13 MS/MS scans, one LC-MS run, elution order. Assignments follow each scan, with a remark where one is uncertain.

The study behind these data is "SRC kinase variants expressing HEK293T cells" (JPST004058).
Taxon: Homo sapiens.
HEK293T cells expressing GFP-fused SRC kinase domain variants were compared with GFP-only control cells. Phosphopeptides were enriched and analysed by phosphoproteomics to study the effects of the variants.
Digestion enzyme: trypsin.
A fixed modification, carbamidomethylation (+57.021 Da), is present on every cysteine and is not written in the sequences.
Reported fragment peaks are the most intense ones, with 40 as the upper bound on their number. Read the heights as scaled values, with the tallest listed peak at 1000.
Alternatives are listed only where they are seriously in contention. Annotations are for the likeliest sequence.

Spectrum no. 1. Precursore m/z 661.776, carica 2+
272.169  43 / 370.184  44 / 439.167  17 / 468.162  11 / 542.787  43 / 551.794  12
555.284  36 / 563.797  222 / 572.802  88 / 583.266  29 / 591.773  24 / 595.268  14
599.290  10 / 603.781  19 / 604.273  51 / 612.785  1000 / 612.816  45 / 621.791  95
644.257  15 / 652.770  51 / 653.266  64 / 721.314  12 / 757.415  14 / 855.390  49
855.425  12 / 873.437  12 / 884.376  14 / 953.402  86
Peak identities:
m/z 272.169: y2 +PR
m/z 439.167: y3 +S[Phospho]
m/z 855.390: y6 +PRY
m/z 468.162: b4
m/z 721.314: b6 +PR
m/z 884.376: b7 +Y
m/z 757.415: y6-H3PO4
m/z 370.184: b4-H3PO4
m/z 953.402: b8-H3PO4
m/z 612.785: precursor-H3PO4^2
m/z 652.770: precursor-H2O^2
m/z 653.266: precursor-NH3^2
Call: SRGS[Phospho]PRYS[Phospho]PR [moderate, 70%]; else S[Phospho]RGSPRYS[Phospho]PR [very low, 20%]
The fragments leave the site open.

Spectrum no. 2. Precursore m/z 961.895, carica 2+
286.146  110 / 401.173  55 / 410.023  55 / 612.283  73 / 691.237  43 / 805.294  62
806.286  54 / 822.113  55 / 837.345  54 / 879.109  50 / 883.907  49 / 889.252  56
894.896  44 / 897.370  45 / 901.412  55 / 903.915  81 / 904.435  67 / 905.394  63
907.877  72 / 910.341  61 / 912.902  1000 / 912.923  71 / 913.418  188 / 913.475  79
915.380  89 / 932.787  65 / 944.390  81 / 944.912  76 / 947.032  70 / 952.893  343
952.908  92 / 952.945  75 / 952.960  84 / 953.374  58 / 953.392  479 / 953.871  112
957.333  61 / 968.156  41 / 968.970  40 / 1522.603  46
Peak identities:
m/z 691.237: y5
m/z 805.294: y6 +N
m/z 1522.603: y13
m/z 897.370: y15^2 +RD
m/z 286.146: b2 +ER
m/z 401.173: b3 +D
m/z 944.390: b9-H2O
m/z 912.902: precursor-H3PO4^2
m/z 952.893: precursor-H2O^2
m/z 953.374: precursor-NH3^2
m/z 953.871: precursor-NH3^2 isotope
Call: ERDQGGFGDRNEY[Phospho]GSR [moderate, 65%]; else ERDQGGFGDRNEYGS[Phospho]R [very low, 20%]
The fragments leave the site open.

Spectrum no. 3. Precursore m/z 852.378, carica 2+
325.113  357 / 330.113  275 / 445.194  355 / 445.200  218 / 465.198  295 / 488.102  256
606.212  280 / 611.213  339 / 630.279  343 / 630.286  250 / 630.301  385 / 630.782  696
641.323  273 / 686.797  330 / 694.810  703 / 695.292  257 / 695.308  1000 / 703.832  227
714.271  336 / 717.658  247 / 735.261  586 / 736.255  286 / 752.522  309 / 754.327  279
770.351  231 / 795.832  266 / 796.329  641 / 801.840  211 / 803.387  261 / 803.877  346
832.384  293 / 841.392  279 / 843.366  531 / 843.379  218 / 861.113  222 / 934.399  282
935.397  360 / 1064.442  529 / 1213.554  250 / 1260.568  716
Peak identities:
m/z 606.212: y4
m/z 735.261: y5 +E
m/z 934.399: y7 +AK
m/z 630.279: y10^2 +PVE
m/z 694.810: y11^2 +E
m/z 795.832: y13^2 +SD
m/z 445.194: b4
m/z 641.323: b6 +PV
m/z 770.351: b7 +E
m/z 841.392: b8 +A
m/z 1213.554: b11 +KED
m/z 803.387: precursor-H3PO4^2
m/z 843.366: precursor-H2O^2
m/z 695.308: y11^2 isotope
Call: LSDEPVEAKEDY[Phospho]TK [very high, 99%]
Theoretical neutral mass: 1702.7339 Da | Backbone bonds with an ion: 9 of 13

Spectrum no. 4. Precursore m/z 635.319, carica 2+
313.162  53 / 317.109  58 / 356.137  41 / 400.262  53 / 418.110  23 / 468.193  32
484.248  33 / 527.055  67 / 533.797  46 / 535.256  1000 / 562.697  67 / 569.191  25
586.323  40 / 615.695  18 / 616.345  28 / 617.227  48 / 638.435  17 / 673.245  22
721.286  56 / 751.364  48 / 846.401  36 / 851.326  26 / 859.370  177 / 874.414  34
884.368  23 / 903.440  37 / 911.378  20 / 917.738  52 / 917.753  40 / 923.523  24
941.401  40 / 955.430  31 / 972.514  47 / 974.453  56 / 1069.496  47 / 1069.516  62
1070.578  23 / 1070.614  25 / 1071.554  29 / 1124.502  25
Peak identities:
m/z 400.262: y3 +PRK
m/z 616.345: y5 +ES
m/z 859.370: y6 +Y[Phospho]
m/z 1069.516: y8 +PL
m/z 535.256: y8^2
m/z 955.430: y7-NH3
m/z 586.323: precursor-H3PO4^2
Call: TVPLY[Phospho]ESPRK [high, 90%]
Theoretical neutral mass: 1268.6166 Da | Backbone bonds with an ion: 4 of 9

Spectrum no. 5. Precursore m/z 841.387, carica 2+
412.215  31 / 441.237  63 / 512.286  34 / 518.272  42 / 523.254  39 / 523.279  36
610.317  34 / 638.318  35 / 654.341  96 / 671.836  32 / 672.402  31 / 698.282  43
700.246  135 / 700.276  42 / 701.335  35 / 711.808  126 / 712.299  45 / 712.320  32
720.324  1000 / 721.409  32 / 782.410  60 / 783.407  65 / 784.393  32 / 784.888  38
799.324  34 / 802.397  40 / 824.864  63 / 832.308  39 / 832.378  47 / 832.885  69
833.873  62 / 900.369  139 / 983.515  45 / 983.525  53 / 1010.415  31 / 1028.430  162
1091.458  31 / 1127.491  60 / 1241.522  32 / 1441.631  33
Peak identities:
m/z 700.246: y5
m/z 799.324: y6 +V
m/z 900.369: y7 +T
m/z 1028.430: y8 +Q
m/z 1127.491: y9 +V
m/z 1241.522: y10 +N
m/z 720.324: y12^2 +PT
m/z 441.237: b4
m/z 654.341: b6 +NV
m/z 782.410: b7 +Q
m/z 701.335: y6-H3PO4
m/z 802.397: y7-H3PO4
m/z 1010.415: y8-H2O
m/z 711.808: y12-NH3^2
m/z 832.378: precursor-H2O^2
m/z 832.885: precursor-NH3^2
Call: LEPTNVQTVTCS[Phospho]PR [high, 90%]; else LEPTNVQTVT[Phospho]CSPR [very low, 5%]
The fragments leave the site open.
Theoretical neutral mass: 1680.7542 Da | Backbone bonds with an ion: 7 of 13

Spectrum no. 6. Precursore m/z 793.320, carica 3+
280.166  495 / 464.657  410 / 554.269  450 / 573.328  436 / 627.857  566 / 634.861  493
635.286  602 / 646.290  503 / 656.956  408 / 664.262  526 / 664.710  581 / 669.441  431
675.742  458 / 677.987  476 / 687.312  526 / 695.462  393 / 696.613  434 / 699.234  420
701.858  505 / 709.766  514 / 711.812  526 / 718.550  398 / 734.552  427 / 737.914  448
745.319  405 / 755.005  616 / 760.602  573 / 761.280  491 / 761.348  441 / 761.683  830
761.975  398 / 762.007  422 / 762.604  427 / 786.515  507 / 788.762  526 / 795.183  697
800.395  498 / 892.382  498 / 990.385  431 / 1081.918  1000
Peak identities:
m/z 280.166: y4^2
m/z 1081.918: y16^2
Call: SQESGY[Phospho]YDRMDYEDDRLR [very low, 15%]; else SQESGYYDRMDY[Phospho]EDDRLR [very low, 15%]; else SQESGYY[Phospho]DRMDYEDDRLR [very low, 15%]; else S[Phospho]QESGYYDRMDYEDDRLR [very low, 10%]; else something else [low, 45%]
The fragments leave the site open.

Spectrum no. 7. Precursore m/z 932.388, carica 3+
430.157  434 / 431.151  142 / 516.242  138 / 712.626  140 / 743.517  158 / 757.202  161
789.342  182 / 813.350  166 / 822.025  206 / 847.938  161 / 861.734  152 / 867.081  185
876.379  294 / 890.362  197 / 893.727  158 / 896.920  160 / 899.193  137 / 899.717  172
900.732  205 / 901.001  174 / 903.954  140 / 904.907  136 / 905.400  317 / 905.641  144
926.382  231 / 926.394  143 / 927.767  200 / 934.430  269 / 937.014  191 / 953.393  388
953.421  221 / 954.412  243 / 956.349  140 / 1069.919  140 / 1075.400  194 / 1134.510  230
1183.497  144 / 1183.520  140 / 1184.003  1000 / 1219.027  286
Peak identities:
m/z 813.350: y7
m/z 876.379: y15^2
m/z 953.393: y17^2 +PG
m/z 1183.497: y21^2
m/z 1219.027: y22^2 +A
m/z 430.157: b5
m/z 890.362: b9
m/z 1075.400: b20^2
m/z 1134.510: y21-H3PO4^2
m/z 899.717: precursor-H3PO4^3
m/z 926.382: precursor-H2O^3
Call: GEGDAPFSEPGTTSTQRPS[Phospho]S[Phospho]PETATK [very low, 10%]; else GEGDAPFSEPGTTS[Phospho]TQRPSS[Phospho]PETATK [very low, 10%]; else GEGDAPFSEPGTTSTQRPSS[Phospho]PET[Phospho]ATK [very low, 5%]; else GEGDAPFSEPGTTSTQRPSS[Phospho]PETAT[Phospho]K [very low, 5%]; else something else [moderate, 70%]
The fragments leave the site open.

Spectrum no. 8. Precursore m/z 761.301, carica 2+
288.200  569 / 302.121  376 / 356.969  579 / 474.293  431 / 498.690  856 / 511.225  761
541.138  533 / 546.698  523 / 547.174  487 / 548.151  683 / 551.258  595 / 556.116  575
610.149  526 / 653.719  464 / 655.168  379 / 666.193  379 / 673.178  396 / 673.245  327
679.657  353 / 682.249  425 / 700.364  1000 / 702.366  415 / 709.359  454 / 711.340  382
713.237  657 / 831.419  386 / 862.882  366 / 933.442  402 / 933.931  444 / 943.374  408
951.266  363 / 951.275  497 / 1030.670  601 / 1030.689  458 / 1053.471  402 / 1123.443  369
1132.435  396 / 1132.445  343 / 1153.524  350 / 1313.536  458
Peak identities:
m/z 288.200: y2 +LR
m/z 700.364: y6
m/z 831.419: y7 +M
m/z 951.275: b8
m/z 673.178: b6-H2O
Call: SGDYS[Phospho]TMEGPELR [low, 60%]; else SGDY[Phospho]STMEGPELR [very low, 15%]; else SGDYST[Phospho]MEGPELR [very low, 10%]; else S[Phospho]GDYSTMEGPELR [very low, 5%]
The fragments leave the site open.

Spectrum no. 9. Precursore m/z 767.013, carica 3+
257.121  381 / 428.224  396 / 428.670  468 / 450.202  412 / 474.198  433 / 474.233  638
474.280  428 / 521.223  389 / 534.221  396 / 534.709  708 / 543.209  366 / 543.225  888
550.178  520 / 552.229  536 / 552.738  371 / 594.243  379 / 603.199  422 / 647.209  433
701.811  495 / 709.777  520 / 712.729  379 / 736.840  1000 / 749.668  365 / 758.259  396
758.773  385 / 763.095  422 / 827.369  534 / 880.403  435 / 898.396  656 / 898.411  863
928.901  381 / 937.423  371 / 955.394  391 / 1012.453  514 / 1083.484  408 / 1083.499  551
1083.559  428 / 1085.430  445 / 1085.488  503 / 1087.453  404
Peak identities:
m/z 827.369: y7
m/z 898.396: y8 +A
m/z 1083.484: y10 +GQ
m/z 257.121: b2 +QQ
m/z 1012.453: b18^2
m/z 880.403: y8-H2O
m/z 1085.430: b9-H2O
Call: QQVAFY[Phospho]GQTLGQAQAHSQEQ [high, 90%]
Theoretical neutral mass: 2298.0066 Da | Backbone bonds with an ion: 5 of 19

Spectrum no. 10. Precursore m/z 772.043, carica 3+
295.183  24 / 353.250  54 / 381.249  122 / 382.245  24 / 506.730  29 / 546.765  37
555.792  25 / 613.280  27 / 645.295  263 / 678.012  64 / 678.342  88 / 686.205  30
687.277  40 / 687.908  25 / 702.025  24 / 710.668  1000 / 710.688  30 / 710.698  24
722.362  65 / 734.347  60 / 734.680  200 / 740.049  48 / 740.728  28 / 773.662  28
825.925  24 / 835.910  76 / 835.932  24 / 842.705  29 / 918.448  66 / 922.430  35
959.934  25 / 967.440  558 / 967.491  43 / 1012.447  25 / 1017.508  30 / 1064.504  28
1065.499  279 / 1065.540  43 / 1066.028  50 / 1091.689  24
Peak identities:
m/z 922.430: y8
m/z 722.362: y13^2
m/z 967.440: y17^2
m/z 1065.499: y19^2 +PV
m/z 710.668: y19^3
m/z 734.347: y20^3 +A
m/z 381.249: b4
m/z 645.295: b6 +PS[Phospho]
m/z 918.448: y17-H3PO4^2
m/z 687.277: internal PVPS[Phospho]PE
Call: LAPVPS[Phospho]PEPQKPAPVS[Phospho]PESVK [moderate, 70%]; else LAPVPS[Phospho]PEPQKPAPVSPES[Phospho]VK [very low, 15%]
The fragments leave the site open.

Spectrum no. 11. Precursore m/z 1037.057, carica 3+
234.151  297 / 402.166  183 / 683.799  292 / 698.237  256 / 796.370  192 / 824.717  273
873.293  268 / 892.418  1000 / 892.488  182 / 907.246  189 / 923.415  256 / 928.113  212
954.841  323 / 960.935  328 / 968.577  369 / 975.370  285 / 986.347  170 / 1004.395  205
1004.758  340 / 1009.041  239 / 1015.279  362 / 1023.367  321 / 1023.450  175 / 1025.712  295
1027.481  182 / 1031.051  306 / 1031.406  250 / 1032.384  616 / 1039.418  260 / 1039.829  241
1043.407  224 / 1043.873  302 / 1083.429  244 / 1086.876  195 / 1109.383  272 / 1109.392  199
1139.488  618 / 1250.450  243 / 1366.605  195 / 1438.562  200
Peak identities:
m/z 892.418: y8
m/z 1023.450: y9 +M
m/z 1366.605: y12 +DID
m/z 683.799: y12^2
m/z 698.237: b6
m/z 986.347: b16^2
m/z 1043.873: b17^2 +D
m/z 1109.383: b18^2 +M
m/z 1250.450: b21^2 +PGQ
m/z 1004.395: precursor-H3PO4^3
m/z 1031.051: precursor-H2O^3
m/z 1031.406: precursor-NH3^3
Call: DHNSEDEDEDKY[Phospho]ADDIDMPGQNFDSK [low, 60%]; else something else [low, 40%]

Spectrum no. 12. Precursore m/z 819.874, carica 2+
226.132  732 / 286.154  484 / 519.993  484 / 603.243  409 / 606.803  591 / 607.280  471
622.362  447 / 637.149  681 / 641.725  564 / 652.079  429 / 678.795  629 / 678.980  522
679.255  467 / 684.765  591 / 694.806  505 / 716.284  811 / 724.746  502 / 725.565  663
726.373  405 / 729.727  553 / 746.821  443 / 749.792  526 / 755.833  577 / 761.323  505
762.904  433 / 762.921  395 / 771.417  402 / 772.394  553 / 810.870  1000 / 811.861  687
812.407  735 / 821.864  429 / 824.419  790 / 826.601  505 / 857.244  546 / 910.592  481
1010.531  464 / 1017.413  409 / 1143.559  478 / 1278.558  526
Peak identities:
m/z 622.362: y5
m/z 824.419: y7 +SD
m/z 1010.531: y9 +SV
m/z 755.833: y12^2 +QY[Phospho]E
m/z 716.284: b5
m/z 1017.413: b8 +VSD
m/z 746.821: b12^2
m/z 810.870: precursor-H2O^2
Call: KQY[Phospho]ESVSDLFNTK [high, 90%]
Theoretical neutral mass: 1637.7338 Da | Backbone bonds with an ion: 6 of 12

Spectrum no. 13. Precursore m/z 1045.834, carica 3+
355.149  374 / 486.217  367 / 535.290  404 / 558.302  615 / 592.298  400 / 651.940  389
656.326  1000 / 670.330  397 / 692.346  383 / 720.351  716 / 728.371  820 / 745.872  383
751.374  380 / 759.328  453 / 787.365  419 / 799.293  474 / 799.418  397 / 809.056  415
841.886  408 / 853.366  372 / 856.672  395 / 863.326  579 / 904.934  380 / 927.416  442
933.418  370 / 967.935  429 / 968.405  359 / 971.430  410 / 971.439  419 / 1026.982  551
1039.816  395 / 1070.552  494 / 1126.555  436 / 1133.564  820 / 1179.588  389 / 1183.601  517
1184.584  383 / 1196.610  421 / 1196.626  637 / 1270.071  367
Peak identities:
m/z 1126.555: y13
m/z 1183.601: y14 +G
m/z 592.298: y14^2
m/z 656.326: y16^2 +GA
m/z 720.351: y17^2 +Q
m/z 841.886: y18^2 +Y[Phospho]
m/z 1026.982: y22^2
m/z 759.328: b6
m/z 1196.610: b10
m/z 1179.588: b10-NH3
m/z 1039.816: precursor-H2O^3
Call: ELEQVCNPIISGLY[Phospho]QGAGGPGPGGFGAQGPK [high, 90%]
Theoretical neutral mass: 3134.4533 Da | Backbone bonds with an ion: 8 of 30